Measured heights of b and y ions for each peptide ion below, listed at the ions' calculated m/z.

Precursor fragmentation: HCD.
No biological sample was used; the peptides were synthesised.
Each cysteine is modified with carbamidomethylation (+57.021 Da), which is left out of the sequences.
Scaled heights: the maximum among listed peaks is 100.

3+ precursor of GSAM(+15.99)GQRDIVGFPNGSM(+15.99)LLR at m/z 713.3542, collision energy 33
145.061 ... 3 b2
175.119 ... 17 y1
216.098 ... 4 b3
288.203 ... 5 y2
401.287 ... 6 y3
410.174 ... 11 b8^2
452.239 ... 88 y8^2
466.716 ... 6 b9^2
525.774 ... 4 y9^2
544.761 ... 4 b11^2
548.323 ... 3 y4
635.354 ... 6 y5
692.376 ... 29 y6
806.419 ... 37 y7
819.341 ... 16 b8
888.465 ... 7 y16^2
903.472 ... 100 y8
932.425 ... 23 b9
1031.494 ... 14 b10
1050.540 ... 5 y9
1088.515 ... 38 b11
1107.562 ... 21 y10
1206.630 ... 4 y11
1235.584 ... 31 b12

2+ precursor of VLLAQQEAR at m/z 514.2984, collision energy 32
175.119 ... 6 y1
213.160 ... 82 b2
246.156 ... 13 y2
252.132 ... 1 y4^2
316.162 ... 6 y5^2
326.244 ... 14 b3
351.680 ... 3 y6^2
375.199 ... 8 y3
397.281 ... 2 b4
408.222 ... 8 y7^2
464.764 ... 3 y8^2
503.257 ... 20 y4
525.340 ... 1 b5
631.316 ... 37 y5
653.398 ... 1 b6
702.353 ... 87 y6
815.437 ... 100 y7
928.521 ... 9 y8

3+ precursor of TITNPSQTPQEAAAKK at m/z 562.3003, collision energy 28
147.113 ... 3 y1
215.139 ... 31 b2
316.187 ... 6 b3
421.740 ... 13 y8^2
579.809 ... 3 y11^2
628.336 ... 79 y12^2
685.357 ... 19 y13^2
735.881 ... 100 y14^2
842.473 ... 20 y8
943.521 ... 7 y9
1071.579 ... 3 y10
1255.664 ... 3 y12

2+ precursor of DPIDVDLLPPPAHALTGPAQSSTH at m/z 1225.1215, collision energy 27
156.077 ... 4 y1
257.124 ... 1 y2
326.171 ... 9 b3
344.156 ... 3 y3
431.188 ... 4 y4
441.198 ... 8 b4
540.266 ... 17 b5
559.247 ... 2 y5
655.293 ... 20 b6
727.337 ... 3 y7
736.368 ... 2 y15^2
768.377 ... 65 b7
784.358 ... 7 y8
784.894 ... 44 y16^2
841.436 ... 5 y17^2
881.461 ... 100 b8
885.406 ... 6 y9
897.979 ... 4 y18^2
955.492 ... 4 y19^2
978.514 ... 4 b9
998.490 ... 3 y10
1005.026 ... 10 y20^2
1062.540 ... 5 y21^2
1069.527 ... 3 y11
1075.567 ... 1 b10
1119.082 ... 1 y22^2
1147.587 ... 1 b23^2
1167.608 ... 23 y23^2
1206.586 ... 6 y12
1374.676 ... 3 y14
1471.729 ... 9 y15
1568.782 ... 77 y16
1681.866 ... 3 y17